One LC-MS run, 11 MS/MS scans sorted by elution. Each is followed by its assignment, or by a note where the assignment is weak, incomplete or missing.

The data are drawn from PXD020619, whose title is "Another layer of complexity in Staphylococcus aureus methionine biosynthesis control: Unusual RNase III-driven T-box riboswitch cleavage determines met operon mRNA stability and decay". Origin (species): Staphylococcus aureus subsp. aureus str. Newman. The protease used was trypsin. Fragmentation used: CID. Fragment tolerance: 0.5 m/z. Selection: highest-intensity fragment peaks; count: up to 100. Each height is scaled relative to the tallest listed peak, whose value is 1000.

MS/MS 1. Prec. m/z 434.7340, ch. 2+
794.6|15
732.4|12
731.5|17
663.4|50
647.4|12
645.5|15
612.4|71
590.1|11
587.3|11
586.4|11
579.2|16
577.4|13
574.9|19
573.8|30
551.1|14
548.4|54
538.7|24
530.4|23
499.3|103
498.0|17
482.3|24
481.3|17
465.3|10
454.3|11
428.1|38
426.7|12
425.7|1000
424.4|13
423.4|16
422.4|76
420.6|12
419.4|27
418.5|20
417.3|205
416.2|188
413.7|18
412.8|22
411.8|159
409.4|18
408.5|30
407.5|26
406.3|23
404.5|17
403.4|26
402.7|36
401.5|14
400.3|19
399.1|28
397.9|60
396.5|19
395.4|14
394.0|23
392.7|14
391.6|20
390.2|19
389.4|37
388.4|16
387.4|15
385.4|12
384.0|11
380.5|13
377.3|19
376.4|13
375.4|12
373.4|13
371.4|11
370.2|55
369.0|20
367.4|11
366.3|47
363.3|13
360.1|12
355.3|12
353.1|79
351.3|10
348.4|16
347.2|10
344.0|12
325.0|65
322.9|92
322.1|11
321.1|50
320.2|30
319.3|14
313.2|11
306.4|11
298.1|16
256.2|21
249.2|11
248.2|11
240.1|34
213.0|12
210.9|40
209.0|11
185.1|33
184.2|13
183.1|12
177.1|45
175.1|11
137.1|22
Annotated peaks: nothing assigned
Candidate sequences: not identified

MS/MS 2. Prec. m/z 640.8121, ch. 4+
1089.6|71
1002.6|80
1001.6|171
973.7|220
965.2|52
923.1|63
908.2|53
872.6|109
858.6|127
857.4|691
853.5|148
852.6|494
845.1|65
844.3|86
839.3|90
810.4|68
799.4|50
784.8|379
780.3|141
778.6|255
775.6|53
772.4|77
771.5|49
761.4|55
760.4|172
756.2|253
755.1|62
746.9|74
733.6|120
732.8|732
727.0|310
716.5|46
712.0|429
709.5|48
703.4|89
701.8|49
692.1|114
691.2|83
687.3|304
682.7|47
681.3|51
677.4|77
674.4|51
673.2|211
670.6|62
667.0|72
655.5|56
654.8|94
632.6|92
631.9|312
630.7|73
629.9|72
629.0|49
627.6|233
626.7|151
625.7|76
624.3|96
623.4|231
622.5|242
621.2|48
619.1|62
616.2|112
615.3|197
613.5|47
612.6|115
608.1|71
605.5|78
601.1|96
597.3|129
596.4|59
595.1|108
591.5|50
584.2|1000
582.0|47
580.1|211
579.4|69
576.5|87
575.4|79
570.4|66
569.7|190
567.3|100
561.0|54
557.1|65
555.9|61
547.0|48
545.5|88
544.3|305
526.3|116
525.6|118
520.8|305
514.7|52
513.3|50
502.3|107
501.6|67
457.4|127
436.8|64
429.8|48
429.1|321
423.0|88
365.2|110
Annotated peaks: 732.8 = y20^3, 857.4 = y8, 852.6 = b16^2, 712.0 = y13^2, 784.8 = b15^2, 520.8 = y14^3, 544.3 = y5, 687.3 = y19^3, 756.2 = b14^2, 973.7 = y18^2, 673.2 = y6 or b19^3, 615.3 = b6, 760.4 = y7, 1001.6 = b10, 780.3 = y14^2, 457.4 = y4, 858.6 = y8+i, 365.2 = b4, 872.6 = b9, 502.3 = b5, 654.8 = y12^2, 545.5 = y5+i, 1002.6 = b10+i, 923.1 = y17^2, 761.4 = y7+i, 716.5 = b7
Candidate sequences: {"GGIHHITGVEHNEEGK(+8.01)PSESASNR(+10.01)": "99%"}
Molecular formula: C92[13C]12H164N30[15N]6O39

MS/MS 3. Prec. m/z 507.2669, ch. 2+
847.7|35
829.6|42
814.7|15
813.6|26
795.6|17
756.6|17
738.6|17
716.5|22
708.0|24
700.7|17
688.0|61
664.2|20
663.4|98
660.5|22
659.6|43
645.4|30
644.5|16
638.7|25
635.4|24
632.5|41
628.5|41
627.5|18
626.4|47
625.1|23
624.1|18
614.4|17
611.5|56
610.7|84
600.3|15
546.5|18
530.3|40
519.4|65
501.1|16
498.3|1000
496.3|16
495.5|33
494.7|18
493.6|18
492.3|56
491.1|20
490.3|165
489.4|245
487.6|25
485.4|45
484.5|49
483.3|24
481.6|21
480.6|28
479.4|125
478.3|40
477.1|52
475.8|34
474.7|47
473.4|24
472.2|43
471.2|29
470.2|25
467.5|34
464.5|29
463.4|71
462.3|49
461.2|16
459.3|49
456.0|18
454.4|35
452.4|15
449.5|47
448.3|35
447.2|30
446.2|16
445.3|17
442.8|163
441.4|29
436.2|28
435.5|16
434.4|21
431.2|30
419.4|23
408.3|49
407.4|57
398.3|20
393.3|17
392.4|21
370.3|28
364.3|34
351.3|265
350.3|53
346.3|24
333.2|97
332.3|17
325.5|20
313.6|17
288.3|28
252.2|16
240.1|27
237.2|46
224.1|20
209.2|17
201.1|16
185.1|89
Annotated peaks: 498.3 = p-H2O^2, 351.3 = y2, 442.8 = y7^2, 663.4 = b6, 333.2 = y2-H2O, 185.1 = y1, 459.3 = b4-H2O, 829.6 = b7, 632.5 = y5-H2O, 530.3 = b5-H2O, 448.3 = y3-H2O, 364.3 = b3, 664.2 = b6+i
Candidate sequences: {"EAYLADR(+10.01)R(+10.01)": "99%"}
Molecular formula: C30[13C]12H68N6[15N]8O14

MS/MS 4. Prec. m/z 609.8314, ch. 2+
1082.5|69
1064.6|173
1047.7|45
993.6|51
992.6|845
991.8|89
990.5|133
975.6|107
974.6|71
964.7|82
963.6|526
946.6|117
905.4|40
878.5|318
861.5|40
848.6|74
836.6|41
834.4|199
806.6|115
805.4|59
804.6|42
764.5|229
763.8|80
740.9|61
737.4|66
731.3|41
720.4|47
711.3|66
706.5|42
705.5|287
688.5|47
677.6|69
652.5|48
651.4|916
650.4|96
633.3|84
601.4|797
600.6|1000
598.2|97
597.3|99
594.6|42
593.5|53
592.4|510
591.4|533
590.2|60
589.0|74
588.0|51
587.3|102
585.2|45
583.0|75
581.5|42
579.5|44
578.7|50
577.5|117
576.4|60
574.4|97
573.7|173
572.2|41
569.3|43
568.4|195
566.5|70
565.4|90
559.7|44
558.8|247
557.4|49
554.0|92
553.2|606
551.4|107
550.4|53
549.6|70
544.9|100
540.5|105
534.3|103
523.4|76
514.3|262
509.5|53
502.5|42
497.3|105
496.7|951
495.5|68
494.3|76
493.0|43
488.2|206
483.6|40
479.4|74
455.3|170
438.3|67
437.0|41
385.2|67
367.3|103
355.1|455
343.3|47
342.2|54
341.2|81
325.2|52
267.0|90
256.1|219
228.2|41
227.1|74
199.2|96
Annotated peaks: 600.6 = p-H2O^2, 496.7 = y8^2, 651.4 = y5, 992.6 = y8, 553.2 = y9^2, 963.6 = b8, 878.5 = y7, 705.5 = b6, 514.3 = y4, 764.5 = y6, 256.1 = y2, 834.4 = b7, 568.4 = b5, 1064.6 = b9, 455.3 = b4, 946.6 = b8-NH3, 806.6 = a7, 551.4 = b5-NH3, 367.3 = y3-H2O, 199.2 = a2, 633.3 = y5-H2O, 964.7 = b8+i, 341.2 = b3, 227.1 = b2, 974.6 = y8-H2O, 438.3 = b4-NH3, 550.4 = b5-H2O, 993.6 = y8+i, 652.5 = y5+i, 688.5 = b6-NH3, 569.3 = b5+i, 706.5 = b6+i, 861.5 = y7-NH3
Candidate sequences: {"LLNNIHEETK(+8.01)": "99%"}
Molecular formula: C46[13C]6H87N13[15N]2O18

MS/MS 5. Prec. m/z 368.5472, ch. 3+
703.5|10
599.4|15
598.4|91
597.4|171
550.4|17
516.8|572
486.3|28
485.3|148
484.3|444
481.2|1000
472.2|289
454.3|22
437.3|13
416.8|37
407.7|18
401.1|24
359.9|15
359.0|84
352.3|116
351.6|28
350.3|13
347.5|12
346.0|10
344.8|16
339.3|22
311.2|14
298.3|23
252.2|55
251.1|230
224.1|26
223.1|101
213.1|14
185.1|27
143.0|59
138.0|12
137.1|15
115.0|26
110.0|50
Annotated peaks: 481.2 = y8^2, 516.8 = y9^2, 472.2 = y8-H2O^2, 352.3 = y6^2, 143.0 = b2, 416.8 = y7^2, 115.0 = a2, 401.1 = b4, 339.3 = y3, 454.3 = y4
Candidate sequences: {"AAEELK(+8.01)DIAK(+8.01)": "99%"}
Molecular formula: C35[13C]12H82N8[15N]4O17

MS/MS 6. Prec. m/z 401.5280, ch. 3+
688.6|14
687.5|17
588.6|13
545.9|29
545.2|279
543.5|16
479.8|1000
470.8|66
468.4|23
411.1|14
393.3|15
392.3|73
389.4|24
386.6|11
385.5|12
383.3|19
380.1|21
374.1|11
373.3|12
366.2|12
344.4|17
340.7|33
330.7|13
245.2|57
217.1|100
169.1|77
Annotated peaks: 479.8 = y8^2, 545.2 = y9^2, 217.1 = a2, 470.8 = y8-H2O^2, 245.2 = b2, 340.7 = y6^2, 389.4 = y7-H2O^2, 380.1 = a3
Candidate sequences: {"LMYDHGMIGR(+10.01)": "75%"}

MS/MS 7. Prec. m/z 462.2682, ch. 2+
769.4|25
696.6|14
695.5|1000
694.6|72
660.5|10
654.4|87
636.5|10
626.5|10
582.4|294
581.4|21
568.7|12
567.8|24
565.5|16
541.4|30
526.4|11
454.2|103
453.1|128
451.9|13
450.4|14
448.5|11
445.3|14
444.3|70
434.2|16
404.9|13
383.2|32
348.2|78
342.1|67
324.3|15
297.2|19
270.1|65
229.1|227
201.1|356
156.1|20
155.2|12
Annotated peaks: 695.5 = y6, 201.1 = a2, 582.4 = y5, 229.1 = b2, 654.4 = b6, 348.2 = y6^2, 342.1 = b3, 270.1 = y2, 383.2 = y3, 541.4 = b5, 769.4 = b7, 696.6 = y6+i
Candidate sequences: {"DIIQALDK(+8.01)": "99%"}
Molecular formula: C34[13C]6H70N8[15N]2O14

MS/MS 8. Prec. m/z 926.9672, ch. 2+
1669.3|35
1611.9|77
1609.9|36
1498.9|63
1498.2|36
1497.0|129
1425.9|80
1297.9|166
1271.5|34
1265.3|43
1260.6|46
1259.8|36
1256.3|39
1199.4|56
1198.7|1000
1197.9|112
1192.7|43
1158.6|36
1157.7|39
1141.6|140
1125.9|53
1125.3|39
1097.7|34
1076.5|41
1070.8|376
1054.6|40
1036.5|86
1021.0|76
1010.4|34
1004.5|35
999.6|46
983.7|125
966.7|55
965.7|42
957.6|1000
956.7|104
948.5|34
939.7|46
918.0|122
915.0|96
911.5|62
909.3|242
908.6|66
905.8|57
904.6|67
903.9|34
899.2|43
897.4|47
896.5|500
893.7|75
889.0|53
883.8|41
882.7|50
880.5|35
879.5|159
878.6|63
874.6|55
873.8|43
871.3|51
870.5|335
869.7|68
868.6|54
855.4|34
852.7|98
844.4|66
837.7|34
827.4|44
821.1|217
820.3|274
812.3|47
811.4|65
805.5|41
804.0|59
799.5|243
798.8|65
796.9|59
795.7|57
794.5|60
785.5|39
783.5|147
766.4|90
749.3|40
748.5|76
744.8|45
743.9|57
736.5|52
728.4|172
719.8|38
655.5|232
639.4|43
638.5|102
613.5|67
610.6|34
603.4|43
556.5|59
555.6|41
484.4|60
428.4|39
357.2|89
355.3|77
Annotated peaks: 957.6 = y9, 1198.7 = y12, 896.5 = b9, 1070.8 = y10, 870.5 = y8, 799.5 = y7, 655.5 = b6, 728.4 = y6, 1297.9 = y13, 879.5 = b9-NH3, 783.5 = b8, 1141.6 = y11, 1497.0 = y15, 983.7 = b10, 918.0 = p-H2O^2, 638.5 = b6-NH3, 852.7 = y8-H2O, 766.4 = b8-NH3, 357.2 = b3, 1036.5 = b11-H2O, 1425.9 = y14, 1611.9 = b16, 355.3 = y3, 613.5 = y5, 878.6 = b9-H2O, 1498.9 = b15, 484.4 = y4, 556.5 = b5, 966.7 = b10-NH3, 1125.9 = b12, 871.3 = y8+i, 897.4 = b9+i, 939.7 = y9-H2O, 639.4 = b6-NH3+i, 965.7 = b10-H2O, 1054.6 = b11, 428.4 = b4, 1498.2 = y15+i, 1609.9 = y16, 880.5 = b9-NH3+i
Candidate sequences: {"NEIAQVGAISAADEEIGR(+10.01)": "99%"}
Molecular formula: C70[13C]6H127N19[15N]4O30

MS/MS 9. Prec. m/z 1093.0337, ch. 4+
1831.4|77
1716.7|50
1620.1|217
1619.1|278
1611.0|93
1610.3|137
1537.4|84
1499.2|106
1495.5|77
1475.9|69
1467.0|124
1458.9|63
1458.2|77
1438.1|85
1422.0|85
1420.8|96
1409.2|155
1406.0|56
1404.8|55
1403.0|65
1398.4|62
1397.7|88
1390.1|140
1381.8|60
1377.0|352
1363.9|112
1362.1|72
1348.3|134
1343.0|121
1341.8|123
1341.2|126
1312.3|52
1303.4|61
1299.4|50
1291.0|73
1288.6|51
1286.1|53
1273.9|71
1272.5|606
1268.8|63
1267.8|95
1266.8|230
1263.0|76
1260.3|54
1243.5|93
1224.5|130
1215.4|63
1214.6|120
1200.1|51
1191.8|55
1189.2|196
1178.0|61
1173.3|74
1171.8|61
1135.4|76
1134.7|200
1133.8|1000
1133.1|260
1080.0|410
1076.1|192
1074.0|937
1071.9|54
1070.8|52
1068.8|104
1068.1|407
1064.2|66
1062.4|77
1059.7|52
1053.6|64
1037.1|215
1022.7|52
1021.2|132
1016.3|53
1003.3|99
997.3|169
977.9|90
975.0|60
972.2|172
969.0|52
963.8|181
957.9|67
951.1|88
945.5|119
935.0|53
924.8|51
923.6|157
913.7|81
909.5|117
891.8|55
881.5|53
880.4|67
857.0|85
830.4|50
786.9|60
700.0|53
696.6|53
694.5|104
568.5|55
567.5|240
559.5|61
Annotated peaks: 1133.8 = y9, 1080.0 = b29^3, 1377.0 = y36^3, 1619.1 = b29^2, 567.5 = y9^2, 1134.7 = y9+i, 923.6 = y7, 1224.5 = y21^2, 1363.9 = y11, 694.5 = y5, 1420.8 = y12, 951.1 = b25^3, 1422.0 = y12+i, 1458.2 = y25^2, 924.8 = y7+i
Candidate sequences: {"QLSNISYTNNATFPAYHR(+10.01)PTSPDYTVGTEPLTQQTYFK(+8.01)": "85%"}
Molecular formula: C184[13C]12H288N44[15N]6O63

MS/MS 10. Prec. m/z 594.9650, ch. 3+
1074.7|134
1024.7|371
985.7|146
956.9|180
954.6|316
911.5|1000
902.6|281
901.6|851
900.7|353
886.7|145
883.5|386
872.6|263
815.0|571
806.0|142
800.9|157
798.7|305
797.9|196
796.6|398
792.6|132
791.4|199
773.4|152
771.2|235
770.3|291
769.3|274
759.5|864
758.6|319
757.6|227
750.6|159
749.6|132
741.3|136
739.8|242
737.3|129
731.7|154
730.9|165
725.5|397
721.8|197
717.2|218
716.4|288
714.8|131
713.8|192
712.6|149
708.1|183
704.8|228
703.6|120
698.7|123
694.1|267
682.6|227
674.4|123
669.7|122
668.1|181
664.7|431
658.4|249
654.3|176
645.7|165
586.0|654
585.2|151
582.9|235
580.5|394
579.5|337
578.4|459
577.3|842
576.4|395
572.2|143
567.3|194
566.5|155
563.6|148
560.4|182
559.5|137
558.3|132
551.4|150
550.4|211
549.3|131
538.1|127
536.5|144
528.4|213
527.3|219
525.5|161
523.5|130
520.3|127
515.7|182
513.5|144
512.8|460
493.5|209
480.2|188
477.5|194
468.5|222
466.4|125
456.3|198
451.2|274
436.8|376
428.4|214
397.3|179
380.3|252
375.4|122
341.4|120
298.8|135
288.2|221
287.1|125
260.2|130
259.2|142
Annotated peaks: 911.5 = b8, 759.5 = y6, 815.0 = b14^2, 512.8 = b9^2, 436.8 = y7^2, 1024.7 = b9, 769.3 = y13^2, 694.1 = b12^2, 872.6 = y7, 468.5 = y4, 493.5 = y8^2, 456.3 = b8^2, 397.3 = y3, 750.6 = b13^2, 985.7 = y8
Candidate sequences: {"DMHIDDALLYQAIEK(+8.01)": "99%"}
Molecular formula: C72[13C]6H123N17[15N]2O26S

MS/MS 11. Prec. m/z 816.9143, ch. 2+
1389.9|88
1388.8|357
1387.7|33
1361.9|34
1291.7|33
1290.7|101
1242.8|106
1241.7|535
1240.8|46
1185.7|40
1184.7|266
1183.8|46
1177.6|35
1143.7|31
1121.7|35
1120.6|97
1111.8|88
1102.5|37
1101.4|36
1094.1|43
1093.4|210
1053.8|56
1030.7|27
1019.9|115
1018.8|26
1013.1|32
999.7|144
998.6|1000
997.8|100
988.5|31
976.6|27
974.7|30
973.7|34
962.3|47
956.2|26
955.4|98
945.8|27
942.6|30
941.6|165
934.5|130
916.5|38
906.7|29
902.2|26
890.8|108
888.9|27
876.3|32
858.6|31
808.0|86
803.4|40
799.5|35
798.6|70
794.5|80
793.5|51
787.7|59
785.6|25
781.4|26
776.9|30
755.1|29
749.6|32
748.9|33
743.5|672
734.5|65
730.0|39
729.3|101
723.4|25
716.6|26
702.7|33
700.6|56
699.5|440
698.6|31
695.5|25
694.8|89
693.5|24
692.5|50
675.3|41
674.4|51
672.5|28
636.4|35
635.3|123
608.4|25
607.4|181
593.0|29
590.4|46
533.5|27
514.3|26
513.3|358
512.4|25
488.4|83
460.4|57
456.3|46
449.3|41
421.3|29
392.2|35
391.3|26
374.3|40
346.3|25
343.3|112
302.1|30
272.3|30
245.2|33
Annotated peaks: 998.6 = y9, 743.5 = y13^2, 1241.7 = y11, 699.5 = y6, 513.3 = y5, 1388.8 = y12, 1184.7 = y10, 607.4 = a5, 941.6 = y8, 999.7 = y9+i, 934.5 = b8, 635.3 = b5, 343.3 = y3, 1242.8 = y11+i, 1290.7 = b11, 1120.6 = b9, 694.8 = y12^2, 1389.9 = y12+i, 808.0 = p-H2O^2, 794.5 = y7-H2O, 700.6 = y6+i, 674.4 = b6-H2O, 793.5 = a7, 692.5 = b6, 456.3 = y4, 449.3 = b4, 1185.7 = y10+i, 803.4 = b7-H2O, 374.3 = b3-H2O, 916.5 = b8-H2O, 1102.5 = b9-H2O, 1177.6 = b10, 636.4 = b5+i, 392.2 = b3, 1121.7 = b9+i, 245.2 = b2, 1291.7 = b11+i, 942.6 = y8+i, 272.3 = y2, 421.3 = a4, 593.0 = y10^2, 514.3 = y5+i, 693.5 = b6+i
Candidate sequences: {"FPFGWGELWGIASR(+10.01)": "99%"}
Molecular formula: C74[13C]6H107N15[15N]4O18